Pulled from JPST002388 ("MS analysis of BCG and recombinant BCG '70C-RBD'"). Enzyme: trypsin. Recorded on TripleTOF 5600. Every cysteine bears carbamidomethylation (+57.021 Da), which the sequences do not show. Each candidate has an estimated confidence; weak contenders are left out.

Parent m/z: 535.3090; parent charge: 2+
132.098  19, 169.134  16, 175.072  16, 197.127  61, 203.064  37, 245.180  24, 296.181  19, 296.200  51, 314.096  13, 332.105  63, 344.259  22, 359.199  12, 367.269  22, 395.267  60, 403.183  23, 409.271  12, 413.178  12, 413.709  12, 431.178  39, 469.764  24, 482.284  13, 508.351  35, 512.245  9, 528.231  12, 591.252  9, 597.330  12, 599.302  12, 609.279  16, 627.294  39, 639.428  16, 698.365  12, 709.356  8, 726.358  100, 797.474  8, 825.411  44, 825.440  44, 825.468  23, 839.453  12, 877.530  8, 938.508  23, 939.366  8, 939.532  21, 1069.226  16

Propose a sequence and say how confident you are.
SDEVPVVVLL
Match confidence: very strong, 99%

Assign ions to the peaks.
ion	m/z
y1	132.098
internal VP-CO	169.134
a2	175.072
internal VP	197.127
b2	203.064
y2	245.180
b3-H2O	314.096
b3	332.105
y3	344.259
b4	431.178
b5	528.231
a6	599.302
b6-H2O	609.279
b6	627.294
y6	639.428
a7	698.365
b7	726.358
b8	825.440
b9	938.508

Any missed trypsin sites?
There are none.

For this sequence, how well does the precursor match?
Calculation gives m/z 535.3106, hence an error of -3.0 ppm.

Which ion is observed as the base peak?
Ion: b7. m/z: 726.358. Corresponds to the first 7 residues (SDEVPVV), charge 1+.

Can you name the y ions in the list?
y1, y2, y3 and y6.